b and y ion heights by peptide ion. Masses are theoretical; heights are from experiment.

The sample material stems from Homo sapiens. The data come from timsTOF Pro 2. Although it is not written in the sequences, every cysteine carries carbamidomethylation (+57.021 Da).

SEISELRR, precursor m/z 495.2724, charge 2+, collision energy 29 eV
217.082	100	b2
444.304	66	y3
546.241	30	b5
573.347	33	y4
660.379	47	y5
773.463	13	y6
815.426	14	b7

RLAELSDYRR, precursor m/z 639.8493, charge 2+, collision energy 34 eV
270.192	43	b2
331.220	35	y2
341.230	31	b3
470.272	41	b4
494.283	88	y3
696.342	12	y5
785.415	100	b7
809.426	51	y6
1104.580	46	b9
1122.590	32	y9

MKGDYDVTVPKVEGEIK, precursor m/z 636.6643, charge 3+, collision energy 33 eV
260.197	24	y2
432.191	42	b4
446.261	41	y4
450.263	100	y8^2
499.798	12	y9^2
550.322	33	y10^2
575.304	19	y5
595.254	6	b5
599.856	34	y11^2
674.372	28	y6
710.281	12	b6
738.901	33	y13^2
796.414	23	y14^2
802.467	25	y7
809.350	14	b7
824.898	18	b15^2
824.925	56	y15^2
888.973	26	y16^2
899.520	25	y8
910.398	27	b8
998.588	24	y9
1009.466	17	b9
1099.636	24	y10
1198.704	16	y11

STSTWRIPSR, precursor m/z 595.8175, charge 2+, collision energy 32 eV
359.204	20	y3
377.167	49	b4
472.288	88	y4
628.389	43	y5
719.347	94	b6
814.468	47	y6
832.431	100	b7
1016.516	75	b9

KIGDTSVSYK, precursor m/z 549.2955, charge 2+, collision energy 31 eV
397.208	20	y3
515.282	44	b5
684.356	100	y6
799.383	19	y7
856.405	41	y8
969.489	85	y9

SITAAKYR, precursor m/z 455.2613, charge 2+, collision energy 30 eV
302.171	36	b3
338.182	31	y2
466.277	40	y3
537.314	71	y4
608.352	87	y5
709.399	100	y6
822.483	14	y7

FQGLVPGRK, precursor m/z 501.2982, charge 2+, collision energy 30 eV
276.134	100	b2
333.156	30	b3
446.240	27	b4
457.288	84	y4
556.357	97	y5
669.441	30	y6
726.462	70	y7